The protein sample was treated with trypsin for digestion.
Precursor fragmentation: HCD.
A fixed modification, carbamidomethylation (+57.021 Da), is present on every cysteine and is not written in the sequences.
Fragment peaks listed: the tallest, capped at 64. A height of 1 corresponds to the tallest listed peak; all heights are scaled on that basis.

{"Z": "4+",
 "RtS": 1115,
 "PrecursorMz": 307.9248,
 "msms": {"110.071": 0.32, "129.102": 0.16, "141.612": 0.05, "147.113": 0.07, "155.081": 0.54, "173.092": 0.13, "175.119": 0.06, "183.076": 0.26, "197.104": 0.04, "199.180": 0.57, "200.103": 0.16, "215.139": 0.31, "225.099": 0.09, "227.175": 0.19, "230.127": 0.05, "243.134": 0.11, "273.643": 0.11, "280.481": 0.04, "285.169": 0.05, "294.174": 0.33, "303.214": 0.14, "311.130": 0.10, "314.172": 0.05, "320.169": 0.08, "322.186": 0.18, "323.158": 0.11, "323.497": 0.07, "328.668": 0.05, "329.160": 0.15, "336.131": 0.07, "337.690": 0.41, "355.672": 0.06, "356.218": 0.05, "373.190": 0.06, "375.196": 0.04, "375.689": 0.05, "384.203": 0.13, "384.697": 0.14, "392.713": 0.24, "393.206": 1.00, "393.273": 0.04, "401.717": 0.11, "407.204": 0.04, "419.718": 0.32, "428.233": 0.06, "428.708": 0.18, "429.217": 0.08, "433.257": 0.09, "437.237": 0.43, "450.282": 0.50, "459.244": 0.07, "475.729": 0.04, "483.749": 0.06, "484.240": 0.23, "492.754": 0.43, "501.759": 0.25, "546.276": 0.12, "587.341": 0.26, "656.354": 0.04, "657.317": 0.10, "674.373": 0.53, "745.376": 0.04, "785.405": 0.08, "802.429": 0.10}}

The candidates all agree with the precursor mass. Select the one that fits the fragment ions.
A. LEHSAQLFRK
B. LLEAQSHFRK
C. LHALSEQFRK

Choice B (LLEAQSHFRK). Matched b and y ions: 4 for A, 13 for B and 4 for C.

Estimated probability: 0.99
Fragment annotation: y6-NH3 2+ = 393.206 | a2 = 199.180 | y5 = 674.373 | y3 = 450.282 | y7 2+ = 437.237 | y8-H2O 2+ = 492.754 | y5 2+ = 337.690 | y4 2+ = 294.174 | imm. H = 110.071 | int. LE-CO = 215.139 | y4 = 587.341 | y8 2+ = 501.759 | y6-H2O 2+ = 392.713 | b2 = 227.175 | int. AQ = 200.103 | y1-H2O = 129.102 | y2 = 303.214 | y6 2+ = 401.717 | int. LE = 243.134 | y6 = 802.429 | y3-NH3 = 433.257 | int. SH = 225.099 | y6-NH3 = 785.405 | y1 = 147.113 | y7-H2O 2+ = 428.233 | b3 = 356.218 | int. LEA = 314.172 | int. SH-CO = 197.104